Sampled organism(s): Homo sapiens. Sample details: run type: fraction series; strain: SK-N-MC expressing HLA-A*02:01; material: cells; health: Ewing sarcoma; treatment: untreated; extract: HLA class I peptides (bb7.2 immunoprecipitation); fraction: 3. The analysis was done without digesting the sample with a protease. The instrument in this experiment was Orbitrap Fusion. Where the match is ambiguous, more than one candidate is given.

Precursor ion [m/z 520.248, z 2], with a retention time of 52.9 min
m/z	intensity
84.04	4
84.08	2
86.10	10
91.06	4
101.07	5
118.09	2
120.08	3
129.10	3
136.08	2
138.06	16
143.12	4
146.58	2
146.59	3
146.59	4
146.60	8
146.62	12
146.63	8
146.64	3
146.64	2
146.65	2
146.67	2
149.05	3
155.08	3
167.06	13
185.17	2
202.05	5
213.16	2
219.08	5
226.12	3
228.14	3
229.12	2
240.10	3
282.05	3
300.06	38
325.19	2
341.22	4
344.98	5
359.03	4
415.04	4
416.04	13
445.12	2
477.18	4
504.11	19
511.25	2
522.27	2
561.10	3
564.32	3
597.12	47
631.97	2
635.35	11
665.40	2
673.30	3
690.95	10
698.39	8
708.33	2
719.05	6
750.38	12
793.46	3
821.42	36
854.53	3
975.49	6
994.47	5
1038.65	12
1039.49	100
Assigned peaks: {"1039.49": "precursor", "821.42": "y7", "750.38": "y6", "635.35": "y5", "86.10": "imm. L/I", "219.08": "b2", "84.04": "imm. E-H2O", "564.32": "y4", "226.12": "b3-CH4SO", "120.08": "imm. F", "155.08": "b2-CH4SO", "511.25": "precursor-H2O^2"}
Match: AM[Oxidation]ADALERF
Reliability: 0.65
Alternative assignments: AM[Oxidation]ADAFERL - 0.10
The evidence is split between these peptides.